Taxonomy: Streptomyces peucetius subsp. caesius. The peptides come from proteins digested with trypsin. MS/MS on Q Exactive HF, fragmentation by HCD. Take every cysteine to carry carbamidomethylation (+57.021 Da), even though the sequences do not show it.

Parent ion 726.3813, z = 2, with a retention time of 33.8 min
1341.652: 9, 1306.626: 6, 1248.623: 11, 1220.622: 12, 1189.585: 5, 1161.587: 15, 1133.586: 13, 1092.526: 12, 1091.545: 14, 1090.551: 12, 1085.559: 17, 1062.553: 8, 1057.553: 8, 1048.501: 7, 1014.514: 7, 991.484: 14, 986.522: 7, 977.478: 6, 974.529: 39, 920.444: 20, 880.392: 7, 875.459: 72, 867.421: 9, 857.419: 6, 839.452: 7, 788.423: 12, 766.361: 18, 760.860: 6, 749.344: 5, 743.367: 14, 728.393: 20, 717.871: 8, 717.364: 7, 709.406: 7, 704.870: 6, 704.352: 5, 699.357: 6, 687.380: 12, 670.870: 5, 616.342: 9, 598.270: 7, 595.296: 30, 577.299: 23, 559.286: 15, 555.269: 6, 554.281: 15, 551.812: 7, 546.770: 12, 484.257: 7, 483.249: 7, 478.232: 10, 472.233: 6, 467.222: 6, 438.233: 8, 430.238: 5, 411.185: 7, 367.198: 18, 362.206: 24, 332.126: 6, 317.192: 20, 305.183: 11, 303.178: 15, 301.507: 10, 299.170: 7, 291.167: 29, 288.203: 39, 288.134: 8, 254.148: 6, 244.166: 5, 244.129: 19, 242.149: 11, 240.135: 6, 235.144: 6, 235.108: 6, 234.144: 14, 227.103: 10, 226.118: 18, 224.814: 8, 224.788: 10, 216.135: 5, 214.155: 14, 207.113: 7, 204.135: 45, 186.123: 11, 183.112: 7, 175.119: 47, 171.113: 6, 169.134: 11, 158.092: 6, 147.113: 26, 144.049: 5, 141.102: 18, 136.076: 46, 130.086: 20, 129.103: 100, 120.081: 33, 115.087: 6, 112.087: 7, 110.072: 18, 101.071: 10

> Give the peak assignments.
y1	175.119
y3	317.192
y6	616.342
y7	687.380
y8	788.423
y9	875.459
y9++	438.233
y10	974.529
y11++	551.812
b2	235.108
b4	478.232
b5	577.299
y1-NH3	158.092
b3-H2O	332.126
b5-H2O	559.286
b12-NH3	1189.585
b12-NH3++	595.296
a2	207.113
precursor-NH3++	717.871
int. TAA-H2O	226.118
int. TAA	244.129
imm R-NH3	112.087
imm F	120.081

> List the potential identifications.
1. FSDKVSTAALDAAR: confident

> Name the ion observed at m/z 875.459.
m/z 875.459 is y9: the last 9 residues (STAALDAAR), charge 1+.

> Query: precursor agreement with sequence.
Referenced to the computed m/z of 726.3781, the error is +4.4 ppm.

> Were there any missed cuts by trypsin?
1 left uncut: after K4.